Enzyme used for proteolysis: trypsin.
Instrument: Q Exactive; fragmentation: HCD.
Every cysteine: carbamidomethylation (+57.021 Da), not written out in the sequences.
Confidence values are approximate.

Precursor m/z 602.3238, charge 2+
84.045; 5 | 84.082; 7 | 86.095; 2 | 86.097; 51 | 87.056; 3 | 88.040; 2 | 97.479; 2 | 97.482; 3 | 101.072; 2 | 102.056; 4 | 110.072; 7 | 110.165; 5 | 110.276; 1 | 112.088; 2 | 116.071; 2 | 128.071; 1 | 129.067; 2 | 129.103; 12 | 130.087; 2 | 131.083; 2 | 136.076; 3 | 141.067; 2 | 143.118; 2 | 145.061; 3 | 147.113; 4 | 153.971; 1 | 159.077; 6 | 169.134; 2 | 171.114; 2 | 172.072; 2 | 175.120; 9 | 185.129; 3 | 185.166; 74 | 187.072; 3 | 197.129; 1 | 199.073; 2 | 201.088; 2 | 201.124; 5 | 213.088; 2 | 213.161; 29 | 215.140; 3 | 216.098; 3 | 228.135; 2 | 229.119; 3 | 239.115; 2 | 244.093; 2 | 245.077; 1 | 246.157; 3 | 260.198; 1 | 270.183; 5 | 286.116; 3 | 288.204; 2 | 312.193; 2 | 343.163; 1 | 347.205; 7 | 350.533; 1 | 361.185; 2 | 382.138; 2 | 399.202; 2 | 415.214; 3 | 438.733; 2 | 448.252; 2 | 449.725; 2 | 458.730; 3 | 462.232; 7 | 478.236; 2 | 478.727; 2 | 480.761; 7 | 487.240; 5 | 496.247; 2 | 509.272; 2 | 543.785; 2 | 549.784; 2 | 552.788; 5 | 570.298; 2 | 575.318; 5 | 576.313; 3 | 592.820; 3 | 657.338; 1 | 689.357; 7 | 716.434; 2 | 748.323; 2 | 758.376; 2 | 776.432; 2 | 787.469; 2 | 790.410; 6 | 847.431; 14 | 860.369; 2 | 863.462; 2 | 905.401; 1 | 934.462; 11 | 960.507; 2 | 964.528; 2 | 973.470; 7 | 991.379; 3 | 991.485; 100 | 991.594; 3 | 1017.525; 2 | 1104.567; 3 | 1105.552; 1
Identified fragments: [(175.120, "y1 +R"), (246.157, "y2 +A"), (347.205, "y3 +T"), (462.232, "y4 +D"), (575.318, "y5 +L"), (689.357, "y6 +N"), (790.410, "y7 +T"), (847.431, "y8 +G"), (934.462, "y9 +S"), (991.485, "y10 +G"), (496.247, "y10++"), (1104.567, "y11 +I"), (552.788, "y11++"), (213.161, "b2 +VI"), (270.183, "b3 +G"), (415.214, "y8-H2O++"), (458.730, "y9-H2O++"), (973.470, "y10-H2O"), (487.240, "y10-H2O++"), (543.785, "y11-H2O++"), (185.166, "a2"), (131.083, "int. GT-CO"), (141.067, "int. GT-H2O"), (143.118, "int. IG-CO"), (145.061, "int. GS"), (159.077, "int. GT"), (171.114, "int. IG"), (201.124, "int. LD-CO"), (216.098, "int. TN"), (228.135, "int. NL"), (229.119, "int. LD"), (343.163, "int. NLD"), (86.097, "immonium L/I"), (87.056, "immonium N"), (88.040, "immonium D"), (112.088, "immonium R-NH3")]
Candidate peptides:
  VIGSGTNLDTAR | 0.99
Modifications: none; Chemical formula: C49H86N16O19; Calculated mass: 1202.6255 Da; Precursor mass error: +6.3 ppm; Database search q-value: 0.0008; Precursor neutral mass: 1202.633 Da; Order taken from the database: none